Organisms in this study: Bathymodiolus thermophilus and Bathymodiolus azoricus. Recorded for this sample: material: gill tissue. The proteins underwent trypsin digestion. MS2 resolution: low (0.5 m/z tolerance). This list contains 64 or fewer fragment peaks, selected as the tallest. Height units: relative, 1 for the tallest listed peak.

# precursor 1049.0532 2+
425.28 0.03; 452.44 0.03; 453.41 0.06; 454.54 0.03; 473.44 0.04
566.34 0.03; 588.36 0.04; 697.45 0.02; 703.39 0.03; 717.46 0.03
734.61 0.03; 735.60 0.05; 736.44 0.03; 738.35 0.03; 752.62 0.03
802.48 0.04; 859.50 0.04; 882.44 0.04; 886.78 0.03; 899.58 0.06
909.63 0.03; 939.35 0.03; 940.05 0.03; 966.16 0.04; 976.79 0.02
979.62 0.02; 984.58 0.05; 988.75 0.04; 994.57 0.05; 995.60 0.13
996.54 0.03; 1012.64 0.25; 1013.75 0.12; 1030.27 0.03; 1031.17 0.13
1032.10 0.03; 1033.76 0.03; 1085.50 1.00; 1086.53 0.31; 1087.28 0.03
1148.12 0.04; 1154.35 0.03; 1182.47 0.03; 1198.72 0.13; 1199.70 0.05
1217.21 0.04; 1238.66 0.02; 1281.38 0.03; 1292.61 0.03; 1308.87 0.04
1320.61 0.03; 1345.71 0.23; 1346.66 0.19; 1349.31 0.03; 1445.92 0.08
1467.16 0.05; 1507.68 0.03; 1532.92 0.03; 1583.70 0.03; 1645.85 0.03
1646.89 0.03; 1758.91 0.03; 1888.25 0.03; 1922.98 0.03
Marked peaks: 452.44 (b4) | 473.44 (y4) | 566.34 (b5) | 588.36 (y5) | 703.39 (y6) | 734.61 (b7-H2O) | 735.60 (b7-NH3) | 736.44 (b7-NH3 13C) | 752.62 (b7) | 802.48 (y7) | 859.50 (y8) | 882.44 (b8-NH3) | 899.58 (b8) | 994.57 (b9-H2O) | 995.60 (b9-NH3) | 996.54 (b9-NH3 13C) | 1012.64 (b9) | 1013.75 (b9 13C) | 1085.50 (y10) | 1086.53 (y10 13C) | 1198.72 (y11) | 1199.70 (y11 13C) | 1238.66 (b11) | 1345.71 (y12) | 1346.66 (y12 13C) | 1645.85 (y15) | 1646.89 (y15 13C) | 1758.91 (y16) | 1922.98 (b18)
Top candidate: LPQLNSVFIPEGVDDAQVR - 99%
Elemental formula: C93H149N25O30
Error: +0.8 ppm
Share of listed intensity explained: 71%
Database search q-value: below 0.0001
Residues whose order the peaks leave open: L1-Q3, S6-V7, P10-E11, A16-V18